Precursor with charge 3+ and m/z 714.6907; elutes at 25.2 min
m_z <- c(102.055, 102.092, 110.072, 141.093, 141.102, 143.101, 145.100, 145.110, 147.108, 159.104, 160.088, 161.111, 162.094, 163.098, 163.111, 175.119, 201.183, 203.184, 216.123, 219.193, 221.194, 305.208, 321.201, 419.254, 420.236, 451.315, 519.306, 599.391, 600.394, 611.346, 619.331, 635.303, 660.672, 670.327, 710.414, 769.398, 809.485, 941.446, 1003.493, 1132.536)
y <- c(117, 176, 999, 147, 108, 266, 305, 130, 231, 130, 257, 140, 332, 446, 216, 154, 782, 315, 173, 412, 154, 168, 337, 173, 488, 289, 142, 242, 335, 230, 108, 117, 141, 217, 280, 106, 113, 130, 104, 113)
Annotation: 451.315 = y1 | 611.346 = y2 | 710.414 = y3 | 809.485 = y4 | 420.236 = b1 | 519.306 = b2 | 1003.493 = b7-CH4SO | 1132.536 = b8-CH4SO | 102.055 = Imm-E | 110.072 = Imm-H
Putative peptide: (itraq8)-DVM(ox)QGTDEHVVC(cam)K(itraq8) (confidence 90%)
Chemical formula: C75[13C]14H148N24[15N]2O30S2
Precursor mass error: -9.5 ppm
Share of listed intensity explained: 29%
Protein match: Immunoglobulin heavy constant mu (IGHM, P01871)
Neutral mass: 2141.050 Da
Order taken from the database: M3-H9

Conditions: This sample is of Homo sapiens origin. Sample details: material: uterosacral ligament connective tissue. Digested with trypsin. Acquisition instrument: Q Exactive.